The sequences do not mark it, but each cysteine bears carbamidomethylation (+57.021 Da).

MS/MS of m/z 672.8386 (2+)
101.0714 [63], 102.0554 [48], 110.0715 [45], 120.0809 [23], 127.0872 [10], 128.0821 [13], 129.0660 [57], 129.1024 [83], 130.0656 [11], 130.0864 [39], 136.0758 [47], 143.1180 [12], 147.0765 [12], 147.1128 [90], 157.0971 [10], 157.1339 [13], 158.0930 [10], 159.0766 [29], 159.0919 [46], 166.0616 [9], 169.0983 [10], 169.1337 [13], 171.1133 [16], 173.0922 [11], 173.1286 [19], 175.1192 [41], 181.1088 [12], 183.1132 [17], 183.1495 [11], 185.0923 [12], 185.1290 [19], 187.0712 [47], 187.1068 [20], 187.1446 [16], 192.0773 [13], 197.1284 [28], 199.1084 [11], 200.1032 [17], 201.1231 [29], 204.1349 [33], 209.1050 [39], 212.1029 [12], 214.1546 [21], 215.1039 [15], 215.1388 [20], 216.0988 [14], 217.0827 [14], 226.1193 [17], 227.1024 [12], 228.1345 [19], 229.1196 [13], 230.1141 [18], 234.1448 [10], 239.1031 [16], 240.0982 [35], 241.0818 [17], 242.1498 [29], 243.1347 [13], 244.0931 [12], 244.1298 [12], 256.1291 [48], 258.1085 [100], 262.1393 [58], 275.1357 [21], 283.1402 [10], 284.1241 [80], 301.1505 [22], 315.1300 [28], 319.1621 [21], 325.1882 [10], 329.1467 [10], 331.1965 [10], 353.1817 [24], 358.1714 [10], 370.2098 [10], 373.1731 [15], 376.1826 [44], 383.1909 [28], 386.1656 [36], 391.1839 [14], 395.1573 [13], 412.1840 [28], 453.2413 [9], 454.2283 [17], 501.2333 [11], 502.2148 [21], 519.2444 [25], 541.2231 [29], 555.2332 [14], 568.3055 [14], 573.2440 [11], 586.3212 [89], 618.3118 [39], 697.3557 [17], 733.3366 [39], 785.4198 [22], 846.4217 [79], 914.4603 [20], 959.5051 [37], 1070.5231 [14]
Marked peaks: y1 +K 147.1128, y2 +D 262.1393, y3 +E 391.1839, y4 +Q 519.2444, y5 +V 618.3118, y6 +D 733.3366, y7 +L 846.4217, y8 +I 959.5051, b2 +AG 129.0660, b3 +E 258.1085, b4 +Q 386.1656, y1-H2O 129.1024, y1-NH3 130.0864, y2-H2O 244.1298, y3-H2O 373.1731, y4-H2O 501.2333, y4-NH3 502.2148, b3-H2O 240.0982, a2 101.0714, a3 230.1141, a4 358.1714, GEQ internal 315.1300, imm. E 102.0554
Match: AGEQILDVQEDK (99%)
Explained intensity: 37%; Bond coverage: 10 of 11; Protein match: Eukaryotic translation initiation factor 3 subunit G (eif-3.G, Q19706); Protein's organism: Caenorhabditis elegans; Neutral mass: 1343.663 Da; Residues the ladder does not order: A1-G2

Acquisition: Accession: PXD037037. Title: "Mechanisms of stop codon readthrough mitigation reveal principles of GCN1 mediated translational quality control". Species listed for the study: Caenorhabditis elegans and Homo sapiens. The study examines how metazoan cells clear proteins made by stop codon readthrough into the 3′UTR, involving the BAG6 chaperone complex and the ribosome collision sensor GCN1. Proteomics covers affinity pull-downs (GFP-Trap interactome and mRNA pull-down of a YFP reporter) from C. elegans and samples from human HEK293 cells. The digestion used trypsin. Instrument used: Q Exactive HF. Fragmentation used: HCD.